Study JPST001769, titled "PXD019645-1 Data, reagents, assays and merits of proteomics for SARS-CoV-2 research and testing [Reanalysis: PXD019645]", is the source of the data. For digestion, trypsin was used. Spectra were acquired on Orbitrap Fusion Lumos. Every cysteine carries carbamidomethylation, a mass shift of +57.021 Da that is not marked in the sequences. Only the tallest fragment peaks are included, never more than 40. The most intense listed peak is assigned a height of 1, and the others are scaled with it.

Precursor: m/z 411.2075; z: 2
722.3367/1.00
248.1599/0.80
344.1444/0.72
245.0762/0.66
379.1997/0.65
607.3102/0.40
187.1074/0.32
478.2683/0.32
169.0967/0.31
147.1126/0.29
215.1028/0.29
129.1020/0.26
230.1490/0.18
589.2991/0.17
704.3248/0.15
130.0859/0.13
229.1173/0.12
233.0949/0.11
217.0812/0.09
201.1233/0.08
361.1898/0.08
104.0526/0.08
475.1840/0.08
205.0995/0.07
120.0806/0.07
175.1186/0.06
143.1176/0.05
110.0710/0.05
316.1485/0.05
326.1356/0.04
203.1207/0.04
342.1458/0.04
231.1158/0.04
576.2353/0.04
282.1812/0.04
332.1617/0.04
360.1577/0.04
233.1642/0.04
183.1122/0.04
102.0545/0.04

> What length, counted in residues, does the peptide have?
The peptide has 7 residues.

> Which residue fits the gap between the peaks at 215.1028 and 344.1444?
It works out to 129.0416, which fits glutamate (E) (residue mass 129.0426).

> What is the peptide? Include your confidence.
VDEVMTK [firm, 99%]

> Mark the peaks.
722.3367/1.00 [y6]
248.1599/0.80 [y2]
344.1444/0.72 [b3]
245.0762/0.66 [internal-DE]
379.1997/0.65 [y3]
607.3102/0.40 [y5]
187.1074/0.32 [a2]
478.2683/0.32 [y4]
169.0967/0.31 [n/a]
147.1126/0.29 [y1]
215.1028/0.29 [b2]
129.1020/0.26 [y1-H2O]
230.1490/0.18 [y2-H2O]
589.2991/0.17 [y5-H2O]
704.3248/0.15 [y6-H2O]
130.0859/0.13 [y1-NH3]
229.1173/0.12 [internal-EV]
233.0949/0.11 [internal-MT]
217.0812/0.09 [internal-DE-CO]
201.1233/0.08 [internal-EV-CO]
361.1898/0.08 [y3-H2O]
104.0526/0.08 [Imm-M]
475.1840/0.08 [internal-DEVM]
205.0995/0.07 [internal-MT-CO]
120.0806/0.07 [n/a]
175.1186/0.06 [n/a]
143.1176/0.05 [n/a]
110.0710/0.05 [n/a]
316.1485/0.05 [a3]
326.1356/0.04 [b3-H2O]
203.1207/0.04 [internal-VM-CO]
342.1458/0.04 [internal-EVM-H2O]
231.1158/0.04 [internal-VM]
576.2353/0.04 [n/a]
282.1812/0.04 [n/a]
332.1617/0.04 [internal-VMT]
360.1577/0.04 [internal-EVM]
233.1642/0.04 [n/a]
183.1122/0.04 [n/a]
102.0545/0.04 [Imm-E]

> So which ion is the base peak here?
mz=722.3367; ion=y6; description=the last 6 residues (DEVMTK), charge 1+

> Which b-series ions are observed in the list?
b2 and b3.